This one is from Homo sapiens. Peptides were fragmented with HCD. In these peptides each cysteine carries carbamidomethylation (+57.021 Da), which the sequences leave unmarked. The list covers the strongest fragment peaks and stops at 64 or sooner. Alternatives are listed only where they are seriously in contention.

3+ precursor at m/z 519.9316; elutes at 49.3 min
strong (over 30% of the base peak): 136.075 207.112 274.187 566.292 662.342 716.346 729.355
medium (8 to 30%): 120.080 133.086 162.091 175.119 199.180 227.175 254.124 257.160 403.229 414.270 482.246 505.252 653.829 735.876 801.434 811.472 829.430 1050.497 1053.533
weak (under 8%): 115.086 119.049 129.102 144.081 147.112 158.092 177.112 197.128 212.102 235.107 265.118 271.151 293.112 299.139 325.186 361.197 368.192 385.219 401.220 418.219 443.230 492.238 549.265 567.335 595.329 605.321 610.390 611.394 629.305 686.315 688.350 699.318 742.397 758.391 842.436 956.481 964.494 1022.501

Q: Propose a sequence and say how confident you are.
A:
1. SFNRPNLYYEVR: 0.99

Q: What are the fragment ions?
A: 120.080 [Imm-F]; 136.075 [Imm-Y]; 158.092 [y1-NH3]; 175.119 [y1]; 207.112 [a2]; 212.102 [PN internal]; 235.107 [b2]; 257.160 [y2-NH3]; 265.118 [YE-CO internal]; 271.151 [NR internal]; 274.187 [y2]; 293.112 [YE internal]; 325.186 [PNL internal]; 385.219 [y3-H2O]; 403.229 [y3]; 418.219 [FNR internal]; 482.246 [NRPN internal]; 505.252 [b4]; 549.265 [y4-NH3]; 566.292 [y4]; 605.321 [y9++]; 653.829 [y10-NH3++]; 662.342 [y10++]; 688.350 [a6]; 699.318 [b6-NH3]; 716.346 [b6]; 729.355 [y5]; 735.876 [y11++]; 801.434 [a7]; 829.430 [b7]; 842.436 [y6]; 956.481 [y7]; 1053.533 [y8]

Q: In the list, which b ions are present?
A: b2, b4, b6 and b7.